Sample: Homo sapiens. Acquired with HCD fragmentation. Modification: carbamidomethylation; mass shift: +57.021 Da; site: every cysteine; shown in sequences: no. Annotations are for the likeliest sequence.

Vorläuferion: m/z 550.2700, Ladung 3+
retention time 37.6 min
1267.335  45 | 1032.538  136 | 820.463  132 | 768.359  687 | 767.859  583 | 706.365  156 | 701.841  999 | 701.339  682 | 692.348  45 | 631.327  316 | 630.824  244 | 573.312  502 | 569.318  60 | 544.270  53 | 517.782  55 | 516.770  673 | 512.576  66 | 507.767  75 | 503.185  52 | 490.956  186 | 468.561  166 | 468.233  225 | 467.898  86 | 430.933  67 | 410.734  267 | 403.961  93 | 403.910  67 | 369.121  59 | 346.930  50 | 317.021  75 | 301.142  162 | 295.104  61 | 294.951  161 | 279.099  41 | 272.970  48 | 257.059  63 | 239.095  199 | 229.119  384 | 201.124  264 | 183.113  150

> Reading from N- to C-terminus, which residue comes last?
R = arginine.

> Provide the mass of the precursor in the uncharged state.
With 1.00728 as the proton mass, (m/z − 1.00728) × 3 = 1647.788 Da.

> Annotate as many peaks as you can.
m/z 569.318: y5
m/z 706.365: y6 +H
m/z 1032.538: y9 +PQT
m/z 516.770: y9++
m/z 573.312: y10++ +L
m/z 630.824: y11++ +D
m/z 768.359: y13++ +DC
m/z 512.576: y13+++
m/z 229.119: b2 +LD
m/z 507.767: y9-H2O++
m/z 701.841: y12-H2O++
m/z 201.124: a2
m/z 544.270: p-H2O+++
m/z 631.327: y11++ isotope

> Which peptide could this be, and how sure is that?
LDCDLPQTHSLGHR (confident, 99%)